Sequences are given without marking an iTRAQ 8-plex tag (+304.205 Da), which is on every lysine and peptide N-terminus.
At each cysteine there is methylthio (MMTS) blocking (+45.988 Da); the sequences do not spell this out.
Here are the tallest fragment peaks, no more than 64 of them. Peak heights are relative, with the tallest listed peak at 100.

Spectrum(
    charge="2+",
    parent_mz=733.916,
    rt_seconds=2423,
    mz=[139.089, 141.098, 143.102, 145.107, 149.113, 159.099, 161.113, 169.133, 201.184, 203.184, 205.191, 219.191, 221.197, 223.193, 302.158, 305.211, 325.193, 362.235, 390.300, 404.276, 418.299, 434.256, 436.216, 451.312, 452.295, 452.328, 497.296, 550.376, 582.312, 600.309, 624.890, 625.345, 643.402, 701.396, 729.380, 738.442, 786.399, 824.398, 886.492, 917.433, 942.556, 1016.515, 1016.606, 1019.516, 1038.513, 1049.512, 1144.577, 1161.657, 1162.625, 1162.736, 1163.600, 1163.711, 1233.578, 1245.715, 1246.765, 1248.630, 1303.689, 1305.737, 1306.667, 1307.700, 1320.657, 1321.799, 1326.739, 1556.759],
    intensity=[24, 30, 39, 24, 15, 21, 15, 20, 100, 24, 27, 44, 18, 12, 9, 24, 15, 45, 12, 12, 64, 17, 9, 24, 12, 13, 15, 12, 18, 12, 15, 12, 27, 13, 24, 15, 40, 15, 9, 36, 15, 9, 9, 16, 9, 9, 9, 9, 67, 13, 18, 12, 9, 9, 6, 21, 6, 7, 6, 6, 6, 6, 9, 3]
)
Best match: GYGFGMVK
Match probability: 99%
Modified residues: only the fixed ones
Share of listed intensity explained: 23%
Backbone bonds with an ion: 7 of 7
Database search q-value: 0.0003
Species: Homo sapiens
Observed mass: 1465.817 Da
Order not shown by the fragments: none
Interpreted peaks: 305.211 (tag ion), 362.235 (b1), 451.312 (y1), 497.296 (a2), 550.376 (y2), 582.312 (b3), 729.380 (b4), 738.442 (y4), 786.399 (b5), 917.433 (b6), 942.556 (y6), 1016.515 (b7)

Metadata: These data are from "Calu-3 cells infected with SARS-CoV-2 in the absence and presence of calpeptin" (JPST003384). The sample was prepared from Homo sapiens. Sample conditions: strain: Calu-3; material: cells. Proteins were cut into peptides with trypsin. Data acquired on TripleTOF 5600.